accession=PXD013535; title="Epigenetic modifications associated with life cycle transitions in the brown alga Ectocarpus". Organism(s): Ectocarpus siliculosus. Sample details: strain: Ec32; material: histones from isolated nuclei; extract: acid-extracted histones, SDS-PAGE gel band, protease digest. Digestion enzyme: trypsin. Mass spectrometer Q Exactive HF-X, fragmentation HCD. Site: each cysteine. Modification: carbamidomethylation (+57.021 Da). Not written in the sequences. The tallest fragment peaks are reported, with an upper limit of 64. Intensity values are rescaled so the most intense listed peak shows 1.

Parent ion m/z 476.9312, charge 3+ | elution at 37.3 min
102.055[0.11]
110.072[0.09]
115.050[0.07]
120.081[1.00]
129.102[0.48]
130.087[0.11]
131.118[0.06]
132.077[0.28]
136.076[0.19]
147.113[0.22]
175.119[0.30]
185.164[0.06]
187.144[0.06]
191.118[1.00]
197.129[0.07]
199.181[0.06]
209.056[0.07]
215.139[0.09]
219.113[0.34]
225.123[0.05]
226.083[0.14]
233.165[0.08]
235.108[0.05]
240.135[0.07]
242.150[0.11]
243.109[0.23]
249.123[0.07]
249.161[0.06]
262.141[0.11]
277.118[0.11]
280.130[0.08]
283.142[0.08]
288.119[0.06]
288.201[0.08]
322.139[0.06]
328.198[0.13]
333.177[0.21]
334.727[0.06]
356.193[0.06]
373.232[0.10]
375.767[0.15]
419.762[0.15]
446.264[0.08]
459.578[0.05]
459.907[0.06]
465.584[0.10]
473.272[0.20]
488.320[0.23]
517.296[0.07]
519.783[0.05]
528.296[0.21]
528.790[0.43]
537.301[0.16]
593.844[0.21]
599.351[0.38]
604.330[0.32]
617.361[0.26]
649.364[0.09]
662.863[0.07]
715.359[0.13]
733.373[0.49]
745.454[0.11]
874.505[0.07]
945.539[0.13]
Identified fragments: y1 (175.119), y2 (288.201), y4 (488.320), y5 (617.361), y6 (745.454), y6++ (373.232), y7 (874.505), y8 (945.539), y8++ (473.272), y9++ (537.301), y10++ (593.844), b2 (243.109), b3 (356.193), y5-H2O (599.351), y9-H2O++ (528.296), y9-NH3++ (528.790), y11-NH3++ (649.364), b2-NH3 (226.083), a3 (328.198), immonium E (102.055)
Proposed peptide: NQLQAEKESLLR - 99%
Mods: none
Chemical formula: C60H105N19O21
Monoisotopic mass: 1427.7732 Da
Cleavages seen: 9 of 11
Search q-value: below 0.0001
Protein match: Uncharacterized protein (Esi_0008_0044, D7G6V9)
Protein's organism: Ectocarpus siliculosus
Neutral mass: 1427.772 Da
Another precursor seems to contribute: AFESALADK (2+, m/z 476.24): y1 (147.113), b2 (219.113), y2 (262.141), y3 (333.177), y4 (446.264), y5 (517.296), y6 (604.330), y7 (733.373)